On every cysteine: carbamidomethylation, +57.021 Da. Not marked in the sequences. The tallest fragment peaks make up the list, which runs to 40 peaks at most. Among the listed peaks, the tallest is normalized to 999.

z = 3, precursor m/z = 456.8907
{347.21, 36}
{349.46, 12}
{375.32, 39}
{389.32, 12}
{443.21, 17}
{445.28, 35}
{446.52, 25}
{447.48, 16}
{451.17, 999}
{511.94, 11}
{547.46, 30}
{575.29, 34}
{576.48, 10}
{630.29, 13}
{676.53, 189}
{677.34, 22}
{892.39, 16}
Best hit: QFAHYFDLAEK - secure
Elemental formula: C65H89N15O18
Precursor error: -0.5 ppm
Share of listed intensity explained: 69%
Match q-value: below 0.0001
Precursor neutral mass: 1367.650 Da
Fragment ions: 451.17 parent-H2O+++, 575.29 y5+, 576.48 y5+ iso1

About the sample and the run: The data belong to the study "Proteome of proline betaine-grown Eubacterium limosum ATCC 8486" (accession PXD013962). Sample organism: Eubacterium limosum. Experimental condition: strain: ATCC 8486; material: cells; medium: defined medium with 50 mM proline betaine; treatment: growth substrate proline betaine. The peptides come from proteins digested with trypsin. Data acquired on Orbitrap Fusion. Expect fragment mass errors of up to 0.5 m/z.